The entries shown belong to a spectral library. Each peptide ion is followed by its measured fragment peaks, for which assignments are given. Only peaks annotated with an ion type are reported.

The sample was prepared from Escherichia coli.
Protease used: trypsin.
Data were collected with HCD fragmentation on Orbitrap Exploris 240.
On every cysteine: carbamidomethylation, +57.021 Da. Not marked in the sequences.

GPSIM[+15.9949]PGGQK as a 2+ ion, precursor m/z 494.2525
127.0867 : 732 = a2+
129.1023 : 351 = y1-H2O+
130.0868 : 158 = y1-NH3+
147.1133 : 370 = y1+
155.0815 : 405 = b2+
224.1042 : 184 = b3-H2O+
242.1126 : 295 = b3+
332.1934 : 110 = y3+
340.1597 : 148 = internal PGGQ
465.7391 : 96 = y9++
486.2677 : 1000 = y5+
569.3071 : 254 = y6-CH4SO+
633.3035 : 350 = y6+
682.3925 : 99 = y7-CH4SO+
746.3895 : 127 = y7+
769.4213 : 240 = y8-CH4SO+
833.4186 : 300 = y8+
Certainty: confident, 99%